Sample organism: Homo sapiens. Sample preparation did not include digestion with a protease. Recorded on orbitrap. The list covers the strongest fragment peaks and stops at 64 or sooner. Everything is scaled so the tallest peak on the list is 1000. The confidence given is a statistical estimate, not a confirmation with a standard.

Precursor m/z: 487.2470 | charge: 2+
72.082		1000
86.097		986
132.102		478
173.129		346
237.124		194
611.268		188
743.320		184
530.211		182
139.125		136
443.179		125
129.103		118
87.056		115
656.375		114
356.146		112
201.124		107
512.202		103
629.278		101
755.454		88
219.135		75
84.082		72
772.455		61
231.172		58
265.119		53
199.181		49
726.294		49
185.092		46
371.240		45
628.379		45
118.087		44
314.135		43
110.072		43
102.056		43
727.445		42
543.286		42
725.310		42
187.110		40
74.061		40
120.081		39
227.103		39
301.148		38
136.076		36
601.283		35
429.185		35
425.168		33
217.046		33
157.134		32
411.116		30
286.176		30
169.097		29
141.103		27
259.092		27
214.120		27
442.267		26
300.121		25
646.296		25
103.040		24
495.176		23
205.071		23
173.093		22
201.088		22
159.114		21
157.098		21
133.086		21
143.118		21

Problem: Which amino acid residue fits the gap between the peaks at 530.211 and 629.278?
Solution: The gap is 99.067, which matches valine (V), residue mass 99.068.

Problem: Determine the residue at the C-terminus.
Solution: That is leucine or isoleucine (L/I).

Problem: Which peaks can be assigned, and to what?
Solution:
72.082	imm. V
86.097	imm. L/I
87.056	imm. N
102.056	imm. E
132.102	y1
157.098	a2
159.114	internal SV-CO
169.097	internal SV-H2O
185.092	b2
187.110	internal SV
214.120	internal VN
227.103	internal PE
231.172	y2
259.092	internal EE
314.135	b3
356.146	internal PEE
425.168	b4-H2O
443.179	b4
512.202	b5-H2O
530.211	b5
601.283	a6
611.268	b6-H2O
629.278	b6
725.310	b7-H2O
726.294	b7-NH3
743.320	b7

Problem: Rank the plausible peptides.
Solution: SPEESVNVL
Probability correct: 99%

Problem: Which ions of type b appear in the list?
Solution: b2, b3, b4, b5, b6 and b7.

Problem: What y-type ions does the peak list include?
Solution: y1 and y2.

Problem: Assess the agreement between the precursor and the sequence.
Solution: Calculated m/z 487.2455 implies an error of +3.1 ppm.